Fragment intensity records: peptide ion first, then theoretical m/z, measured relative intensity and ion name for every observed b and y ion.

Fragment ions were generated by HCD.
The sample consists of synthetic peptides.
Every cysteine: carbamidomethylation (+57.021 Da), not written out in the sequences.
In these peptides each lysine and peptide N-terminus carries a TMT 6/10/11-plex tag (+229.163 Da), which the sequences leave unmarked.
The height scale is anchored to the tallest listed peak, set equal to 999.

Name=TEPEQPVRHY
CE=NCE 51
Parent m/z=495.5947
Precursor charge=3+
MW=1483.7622
# m/z,rel. int.,ion
182.081,30,y1+
319.140,180,y2+
331.218,430,b1+
460.260,999,b2+
475.241,50,y3+
557.313,100,b3+
574.310,40,y4+
671.362,130,y5+
686.356,80,b4+
799.421,20,y6+

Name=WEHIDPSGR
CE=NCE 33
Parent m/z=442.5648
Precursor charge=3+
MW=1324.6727
# m/z,rel. int.,ion
175.119,140,y1+
208.616,50,y4++
232.140,10,y2+
319.172,50,y3+
341.679,340,b3++
391.201,10,y7++
398.221,70,b4++
416.225,999,y4+
455.735,240,b5++
531.252,90,y5+
545.292,380,b2+
644.336,30,y6+
682.351,230,b3+
910.462,10,b5+

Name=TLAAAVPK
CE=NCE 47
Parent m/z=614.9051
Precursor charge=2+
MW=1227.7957
# m/z,rel. int.,ion
331.218,420,b1+
376.276,180,y1+
444.302,300,b2+
473.328,999,y2+
515.339,420,b3+
572.397,60,y3+
586.376,579,b4+
643.434,30,y4+
657.413,500,b5+
714.471,20,y5+
756.482,80,b6+
785.508,20,y6+

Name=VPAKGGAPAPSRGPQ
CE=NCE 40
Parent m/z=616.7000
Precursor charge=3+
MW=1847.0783
# m/z,rel. int.,ion
147.076,70,y1+
244.129,230,y2+
301.151,110,y3+
321.172,30,y6++
329.239,999,b1+
427.797,50,b4++
456.308,20,b5++
457.252,10,y4+
484.818,110,b6++
497.328,30,b3+
520.337,220,b7++
544.284,10,y5+
568.863,30,b8++
604.382,180,b9++
641.337,110,y6+
676.386,50,y12++
711.904,40,y13++
760.431,649,y14++
809.426,190,y8+
937.485,30,y10+
994.506,100,y11+
1039.666,10,b7+

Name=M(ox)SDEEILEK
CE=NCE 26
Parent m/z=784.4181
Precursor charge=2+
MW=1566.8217
# m/z,rel. int.,ion
376.276,869,y1+
377.206,340,b1+
464.238,70,b2+
505.318,420,y2+
579.265,669,b3+
618.402,460,y3+
708.307,160,b4+
731.486,330,y4+
837.350,250,b5+
860.529,210,y5+
950.434,270,b6+
989.572,999,y6+
1063.518,220,b7+
1104.599,180,y7+
1191.631,500,y8+
1192.561,450,b8+

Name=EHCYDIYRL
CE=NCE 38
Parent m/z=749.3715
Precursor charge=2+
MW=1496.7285
# m/z,rel. int.,ion
288.203,60,y2+
359.213,440,b1+
410.186,50,b4++
451.266,390,y3+
467.700,999,b5++
496.272,220,b2+
524.242,100,b6++
564.350,719,y4+
570.269,70,y8++
605.774,30,b7++
656.302,120,b3+
679.377,70,y5+
683.824,100,b8++
819.366,60,b4+
842.441,80,y6+
934.393,699,b5+
1002.471,140,y7+
1047.477,120,b6+
1139.530,230,y8+
1210.540,70,b7+